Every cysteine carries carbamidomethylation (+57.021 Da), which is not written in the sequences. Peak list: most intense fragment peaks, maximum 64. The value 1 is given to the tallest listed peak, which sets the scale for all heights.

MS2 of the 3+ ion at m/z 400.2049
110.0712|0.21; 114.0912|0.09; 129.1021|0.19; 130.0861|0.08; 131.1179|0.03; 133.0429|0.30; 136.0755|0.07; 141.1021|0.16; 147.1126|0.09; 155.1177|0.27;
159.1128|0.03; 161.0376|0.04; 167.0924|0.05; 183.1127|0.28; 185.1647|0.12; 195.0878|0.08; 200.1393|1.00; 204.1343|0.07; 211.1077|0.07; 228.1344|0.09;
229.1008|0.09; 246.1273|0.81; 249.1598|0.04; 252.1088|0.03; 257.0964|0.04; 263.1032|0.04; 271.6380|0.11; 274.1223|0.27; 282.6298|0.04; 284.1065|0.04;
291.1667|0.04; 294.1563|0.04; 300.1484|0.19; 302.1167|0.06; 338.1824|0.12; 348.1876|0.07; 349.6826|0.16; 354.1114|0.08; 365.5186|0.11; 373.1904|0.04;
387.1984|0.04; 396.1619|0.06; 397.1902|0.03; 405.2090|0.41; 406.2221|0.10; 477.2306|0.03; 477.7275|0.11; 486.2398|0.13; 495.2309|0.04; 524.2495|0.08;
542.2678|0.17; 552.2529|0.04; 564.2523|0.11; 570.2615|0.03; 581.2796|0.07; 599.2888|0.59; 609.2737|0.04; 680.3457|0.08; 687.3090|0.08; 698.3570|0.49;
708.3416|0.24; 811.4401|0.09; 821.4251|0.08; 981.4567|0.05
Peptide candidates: {"NICLVGHGGSGK": "very strong, 99%"}
Modified residues: only the fixed ones | Molecular formula: C49H83N17O16S | Calculated monoisotopic mass: 1197.5924 Da | Matched intensity: 71% | Bond coverage: 10 of 11 | Species: Dehalobacter restrictus | Residues whose order the peaks leave open: N1-I2
Fragment ions:
- y(1)+, 147.1126
- y(2)+, 204.1343
- y(3)+, 291.1667
- y(4)+, 348.1876
- y(5)+, 405.2090
- y(6)+, 542.2678
- y(6)++, 271.6380
- y(7)+, 599.2888
- y(7)++, 300.1484
- y(8)+, 698.3570
- y(8)++, 349.6826
- y(9)+, 811.4401
- y(9)++, 406.2221
- y(10)++, 486.2398
- b(2)+, 228.1344
- y(1)-H2O+, 129.1021
- y(1)-NH3+, 130.0861
- y(5)-H2O+, 387.1984
- y(7)-H2O+, 581.2796
- y(8)-H2O+, 680.3457
- y(10)-H2O++, 477.2306
- y(10)-NH3++, 477.7275
- b(2)-NH3+, 211.1077
- a(2)+, 200.1393
- int(GH-CO), 167.0924
- int(GH), 195.0878
- int(IC-CO), 246.1273
- int(GHG), 252.1088
- int(IC), 274.1223
- int(VGH), 294.1563
- int(CLV), 373.1904
- immonium H, 110.0712
- immonium C(cam), 133.0429

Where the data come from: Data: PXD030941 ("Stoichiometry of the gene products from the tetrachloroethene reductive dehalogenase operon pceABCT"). The sample was prepared from Dehalobacter restrictus. Proteolysis was carried out with trypsin. Peptides were fragmented with HCD and the spectra were recorded on Orbitrap Exploris 480.